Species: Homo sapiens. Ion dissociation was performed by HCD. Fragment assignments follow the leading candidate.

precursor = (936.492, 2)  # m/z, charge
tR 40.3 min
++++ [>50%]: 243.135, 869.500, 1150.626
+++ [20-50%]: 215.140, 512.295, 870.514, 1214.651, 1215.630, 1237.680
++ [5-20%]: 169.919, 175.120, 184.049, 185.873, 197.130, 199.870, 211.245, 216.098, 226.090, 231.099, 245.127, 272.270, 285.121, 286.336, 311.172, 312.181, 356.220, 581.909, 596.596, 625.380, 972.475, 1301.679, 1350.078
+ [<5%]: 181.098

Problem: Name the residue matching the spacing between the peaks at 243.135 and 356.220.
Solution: The distance between the peaks is 113.085, which fits the residue mass of leucine or isoleucine (L/I), 113.084.

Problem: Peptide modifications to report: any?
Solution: Yes, list oxidation on M9.

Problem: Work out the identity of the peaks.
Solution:
- 175.120: y1
- 312.181: y2
- 512.295: y4
- 625.380: y5
- 869.500: y7
- 1214.651: y10
- 1301.679: y11
- 243.135: b2
- 356.220: b3
- 1237.680: y11-CH4SO
- 215.140: a2
- 216.098: internal-SQ
- 245.127: internal-PF

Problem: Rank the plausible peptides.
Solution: LEISQSPTM(ox)PFLSLHR
Probability correct: 0.99

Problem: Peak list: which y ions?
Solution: y1, y2, y4, y5, y7, y10 and y11.